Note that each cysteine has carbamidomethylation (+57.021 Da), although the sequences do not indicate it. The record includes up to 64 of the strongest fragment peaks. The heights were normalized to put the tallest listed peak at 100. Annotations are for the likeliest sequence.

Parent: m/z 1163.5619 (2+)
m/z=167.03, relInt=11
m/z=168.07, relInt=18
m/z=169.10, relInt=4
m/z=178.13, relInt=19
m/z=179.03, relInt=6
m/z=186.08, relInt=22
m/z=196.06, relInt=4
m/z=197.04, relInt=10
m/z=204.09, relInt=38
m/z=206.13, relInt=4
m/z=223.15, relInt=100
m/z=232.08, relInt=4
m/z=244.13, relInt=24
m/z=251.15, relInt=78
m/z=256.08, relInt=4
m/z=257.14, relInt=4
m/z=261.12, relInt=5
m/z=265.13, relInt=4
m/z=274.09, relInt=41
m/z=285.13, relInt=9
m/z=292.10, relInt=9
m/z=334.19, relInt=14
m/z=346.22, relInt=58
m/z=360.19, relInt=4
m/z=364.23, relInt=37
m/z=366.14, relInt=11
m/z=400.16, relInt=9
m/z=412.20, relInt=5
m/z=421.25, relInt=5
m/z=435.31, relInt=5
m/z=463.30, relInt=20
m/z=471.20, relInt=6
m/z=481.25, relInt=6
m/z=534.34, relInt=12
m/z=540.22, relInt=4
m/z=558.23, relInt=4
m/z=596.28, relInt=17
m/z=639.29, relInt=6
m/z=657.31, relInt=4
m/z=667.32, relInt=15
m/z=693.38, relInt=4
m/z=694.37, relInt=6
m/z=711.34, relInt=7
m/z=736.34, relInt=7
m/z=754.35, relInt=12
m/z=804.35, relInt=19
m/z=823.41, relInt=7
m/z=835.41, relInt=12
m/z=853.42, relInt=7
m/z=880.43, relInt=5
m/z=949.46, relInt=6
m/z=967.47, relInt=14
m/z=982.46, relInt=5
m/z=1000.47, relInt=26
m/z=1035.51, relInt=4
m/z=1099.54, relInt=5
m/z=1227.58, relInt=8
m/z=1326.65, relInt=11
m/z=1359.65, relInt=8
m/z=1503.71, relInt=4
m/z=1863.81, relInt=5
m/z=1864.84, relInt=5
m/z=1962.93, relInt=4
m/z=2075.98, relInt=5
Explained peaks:
| m/z | ion |
|---|---|
| 804.35 | y7 |
| 1000.47 | y9 +PV |
| 1099.54 | y10 +V |
| 1359.65 | y12 +PY |
| 1503.71 | y14 +GS |
| 1863.81 | y17 +ACE |
| 2075.98 | y19 +IV |
| 251.15 | b2 +HI |
| 364.23 | b3 +I |
| 463.30 | b4 +V |
| 534.34 | b5 +A |
| 694.37 | b6 +C |
| 823.41 | b7 +E |
| 880.43 | b8 +G |
| 967.47 | b9 +S |
| 1227.58 | b11 +PY |
| 1326.65 | b12 +V |
| 982.46 | y9-H2O |
| 346.22 | b3-H2O |
| 949.46 | b9-H2O |
| 223.15 | a2 |
| 257.14 | int HF-CO |
| 261.12 | int PY |
| 285.13 | int HF |
| 334.19 | int PVH |
| 360.19 | int PYV |
| 400.16 | int HFD |
| 471.20 | int HFDA |
| 481.25 | int PVHF |
| 596.28 | int PVHFD |
| 667.32 | int PVHFDA |
Best candidate: HIIVACEGSPYVPVHFDASVE (99%)
Formula: C105H156N26O32S | Mass error: -0.3 ppm | Share of listed intensity explained: 62% | Termini: one end was not made by the enzyme

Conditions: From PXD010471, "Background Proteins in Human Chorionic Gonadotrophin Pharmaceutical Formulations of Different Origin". Species of origin: Homo sapiens. The peptides come from proteins digested with trypsin. Acquisition details: instrument Q Exactive, fragmentation HCD.